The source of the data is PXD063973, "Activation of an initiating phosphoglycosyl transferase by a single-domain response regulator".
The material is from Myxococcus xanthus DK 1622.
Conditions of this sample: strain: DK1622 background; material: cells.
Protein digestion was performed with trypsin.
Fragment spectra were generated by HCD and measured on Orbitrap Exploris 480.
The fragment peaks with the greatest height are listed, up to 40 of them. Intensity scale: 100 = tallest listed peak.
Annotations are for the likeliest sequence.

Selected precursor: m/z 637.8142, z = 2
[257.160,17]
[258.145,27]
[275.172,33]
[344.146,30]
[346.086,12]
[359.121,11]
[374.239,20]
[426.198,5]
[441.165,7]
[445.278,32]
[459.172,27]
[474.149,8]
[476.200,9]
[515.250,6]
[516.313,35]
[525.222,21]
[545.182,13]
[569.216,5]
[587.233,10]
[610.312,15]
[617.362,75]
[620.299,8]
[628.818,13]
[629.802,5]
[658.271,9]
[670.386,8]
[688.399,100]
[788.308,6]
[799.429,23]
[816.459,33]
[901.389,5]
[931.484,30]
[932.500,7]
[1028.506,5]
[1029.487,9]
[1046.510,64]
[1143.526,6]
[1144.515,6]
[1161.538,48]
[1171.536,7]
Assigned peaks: 257.160 y2-H2O, 258.145 y2-NH3, 275.172 y2, 344.146 b3, 346.086 internal DDD, 359.121 internal DDQ, 374.239 y3, 441.165 b4-H2O, 445.278 y4, 459.172 b4, 474.149 internal DDDQ, 515.250 y10-NH3++, 516.313 y5, 569.216 b5-H2O, 587.233 b5, 617.362 y6, 658.271 b6, 670.386 y7-H2O, 688.399 y7, 799.429 y8-NH3, 816.459 y8, 901.389 b9, 931.484 y9, 1028.506 y10-H2O, 1029.487 y10-NH3, 1046.510 y10, 1143.526 y11-H2O, 1144.515 y11-NH3, 1161.538 y11
Ranking:
1) LDDDQATAAVQK - very strong, 99%
Mods: none
Matched intensity: 87%
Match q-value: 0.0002
Protein: Translation initiation factor IF-2 (infB, Q1DAM6)
Taxon: Myxococcus xanthus
Observed mass: 1273.614 Da
Residues the ladder does not order: Q11-K12